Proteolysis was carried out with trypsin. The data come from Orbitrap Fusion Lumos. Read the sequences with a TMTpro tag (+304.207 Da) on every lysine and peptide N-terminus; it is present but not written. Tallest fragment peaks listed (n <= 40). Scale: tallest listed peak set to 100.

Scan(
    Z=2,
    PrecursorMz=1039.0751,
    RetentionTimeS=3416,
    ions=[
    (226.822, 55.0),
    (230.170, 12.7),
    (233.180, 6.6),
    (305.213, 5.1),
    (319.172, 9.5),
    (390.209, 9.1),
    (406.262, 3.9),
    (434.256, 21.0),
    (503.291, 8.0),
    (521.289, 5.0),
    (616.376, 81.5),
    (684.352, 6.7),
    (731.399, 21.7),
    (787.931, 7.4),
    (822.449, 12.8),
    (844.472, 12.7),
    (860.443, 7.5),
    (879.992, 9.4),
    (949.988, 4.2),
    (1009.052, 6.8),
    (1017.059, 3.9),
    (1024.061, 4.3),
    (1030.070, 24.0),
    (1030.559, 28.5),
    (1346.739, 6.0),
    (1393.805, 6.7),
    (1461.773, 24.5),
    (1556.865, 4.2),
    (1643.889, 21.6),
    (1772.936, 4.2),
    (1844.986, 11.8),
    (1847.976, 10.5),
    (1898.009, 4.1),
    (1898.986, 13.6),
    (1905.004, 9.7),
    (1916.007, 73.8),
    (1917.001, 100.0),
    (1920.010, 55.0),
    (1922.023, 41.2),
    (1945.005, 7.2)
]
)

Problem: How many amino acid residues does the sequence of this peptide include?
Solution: 13 residues in total.

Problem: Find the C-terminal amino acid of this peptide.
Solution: Residue: arginine (R).

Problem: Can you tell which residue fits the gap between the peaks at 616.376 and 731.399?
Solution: gap=115.023; residue=aspartate (D); residue mass=115.027

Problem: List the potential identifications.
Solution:
#1 ESYTKEDLLASGR	high, 99%

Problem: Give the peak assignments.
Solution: cleaved tag (305.213) | y3 (319.172) | y4 (390.209) | a1 (406.262) | b1 (434.256) | y5 (503.291) | b2 (521.289) | y6 (616.376) | b3 (684.352) | y7 (731.399) | b8++ (787.931) | y12++ (822.449) | b9++ (844.472) | y8 (860.443) | b10++ (879.992) | precursor-H2O++ (1030.070) | precursor-NH3++ (1030.559) | b6 (1346.739) | y10 (1393.805) | b7 (1461.773) | y11 (1556.865) | y12 (1643.889)

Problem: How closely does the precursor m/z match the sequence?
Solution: Compared with the calculated m/z (1039.0747), the error amounts to +0.4 ppm.

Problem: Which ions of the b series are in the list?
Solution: b1, b2, b3, b6, b7, b8, b9 and b10.

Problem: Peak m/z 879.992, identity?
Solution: For m/z 879.992, the assignment is b10++: the first 10 residues (ESYTKEDLLA), charge 2+.